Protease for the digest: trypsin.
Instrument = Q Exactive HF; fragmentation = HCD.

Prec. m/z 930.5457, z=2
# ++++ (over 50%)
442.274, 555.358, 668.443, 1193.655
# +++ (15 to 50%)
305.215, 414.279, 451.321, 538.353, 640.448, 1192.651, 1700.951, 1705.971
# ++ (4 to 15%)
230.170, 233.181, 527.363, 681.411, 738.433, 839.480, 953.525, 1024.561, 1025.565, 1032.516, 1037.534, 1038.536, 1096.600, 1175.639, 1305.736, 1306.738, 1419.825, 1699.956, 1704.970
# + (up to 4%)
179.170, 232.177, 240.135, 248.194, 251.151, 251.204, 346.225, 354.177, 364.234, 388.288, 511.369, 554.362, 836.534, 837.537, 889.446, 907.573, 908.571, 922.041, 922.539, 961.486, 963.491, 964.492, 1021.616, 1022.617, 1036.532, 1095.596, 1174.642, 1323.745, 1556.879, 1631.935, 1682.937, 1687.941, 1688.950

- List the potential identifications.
  (+304.21)-HLIPAANTGE(+14.02)SK(+304.21) [90%]

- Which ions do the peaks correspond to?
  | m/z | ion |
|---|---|
| 555.358 | b2 |
| 442.274 | b1 |
| 668.443 | b3 |
| 1192.651 | y9 |
| 414.279 | a1 |
| 538.353 | y2 |
| 451.321 | y1 |
| 305.215 | cleaved tag |
| 640.448 | a3 |
| 527.363 | a2 |
| 738.433 | y4 |
| 839.480 | y5 |
| 1025.565 | y7 iso1 |
| 953.525 | y6 |
| 1024.561 | y7 |
| 1305.736 | y10 |
| 681.411 | y3 |
| 836.534 | b5 |
| 922.539 | prec-NH3++ iso1 |
| 1174.642 | y9-H2O |
| 1022.617 | b7 iso1 |
| 1095.596 | y8 |
| 354.177 | int(PAAN) |
| 922.041 | prec-NH3++ |
| 1021.616 | b7 |
| 907.573 | b6 |
| 240.135 | int(PAA) |